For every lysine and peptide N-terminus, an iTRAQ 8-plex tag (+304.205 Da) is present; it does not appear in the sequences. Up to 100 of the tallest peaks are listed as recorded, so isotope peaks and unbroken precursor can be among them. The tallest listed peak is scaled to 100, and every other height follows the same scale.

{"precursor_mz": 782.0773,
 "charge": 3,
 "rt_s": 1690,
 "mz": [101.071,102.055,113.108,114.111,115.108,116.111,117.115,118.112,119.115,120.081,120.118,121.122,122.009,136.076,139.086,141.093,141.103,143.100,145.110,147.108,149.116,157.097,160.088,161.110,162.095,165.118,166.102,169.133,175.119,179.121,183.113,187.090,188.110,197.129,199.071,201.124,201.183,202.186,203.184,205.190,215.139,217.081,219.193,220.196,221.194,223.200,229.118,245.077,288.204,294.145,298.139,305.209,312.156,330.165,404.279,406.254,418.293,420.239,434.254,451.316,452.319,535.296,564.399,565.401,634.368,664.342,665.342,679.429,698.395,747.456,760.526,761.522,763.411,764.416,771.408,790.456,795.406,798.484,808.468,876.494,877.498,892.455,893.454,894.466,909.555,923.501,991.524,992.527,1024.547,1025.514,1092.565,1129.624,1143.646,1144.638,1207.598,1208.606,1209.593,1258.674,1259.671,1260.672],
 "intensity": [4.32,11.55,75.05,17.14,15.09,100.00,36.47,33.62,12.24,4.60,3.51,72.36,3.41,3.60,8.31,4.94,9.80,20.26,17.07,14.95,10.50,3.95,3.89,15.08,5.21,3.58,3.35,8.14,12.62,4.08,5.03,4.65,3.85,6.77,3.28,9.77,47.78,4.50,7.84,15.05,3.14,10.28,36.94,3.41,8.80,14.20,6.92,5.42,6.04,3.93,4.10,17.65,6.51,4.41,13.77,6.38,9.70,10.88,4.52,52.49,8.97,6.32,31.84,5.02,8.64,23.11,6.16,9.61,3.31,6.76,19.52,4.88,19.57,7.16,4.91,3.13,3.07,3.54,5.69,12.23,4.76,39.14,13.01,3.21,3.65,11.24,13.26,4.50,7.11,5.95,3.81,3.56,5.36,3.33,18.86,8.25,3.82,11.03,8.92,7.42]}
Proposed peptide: TEEVEVTDLTDEDLK
Match confidence: 99%
PTMs: only the fixed ones | Explained intensity: 57% | Protein: Thymopoietin b (A0A3Q1GGP7) | Organism: Acanthochromis polyacanthus | Stretches of unproven order: none
Annotation:
m/z 451.316: y1
m/z 564.399: y2
m/z 679.429: y3
m/z 808.468: y4
m/z 923.501: y5
m/z 1024.547: y6
m/z 406.254: b1
m/z 535.296: b2
m/z 664.342: b3
m/z 763.411: b4
m/z 892.455: b5
m/z 991.524: b6
m/z 1092.565: b7
m/z 1207.598: b8
m/z 790.456: y4-H2O
m/z 312.156: int(EVT-H2O)
m/z 330.165: int(EVT)
m/z 102.055: imm. E
m/z 305.209: intact tag
m/z 113.108: reporter
m/z 114.111: reporter
m/z 115.108: reporter
m/z 116.111: reporter
m/z 117.115: reporter
m/z 118.112: reporter
m/z 119.115: reporter
m/z 120.118: reporter
m/z 121.122: reporter
m/z 452.319: y1 13C
m/z 565.401: y2 13C
m/z 665.342: b3 13C
m/z 764.416: b4 13C
m/z 893.454: b5 13C
m/z 992.527: b6 13C
m/z 1208.606: b8 13C

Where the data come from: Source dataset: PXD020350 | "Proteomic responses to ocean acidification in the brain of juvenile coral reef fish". The sample is from Acanthochromis polyacanthus. Experimental condition: material: whole brain; time: juvenile, 5 weeks old; extract: protein, tryptic peptides, SCX fractionated; mixed channels: control and elevated CO2 (short-term, long-term, inter-generational) for sensitive and tolerant parental phenotypes. The enzyme used for digestion was trypsin. Mass spectrometer: Q Exactive HF.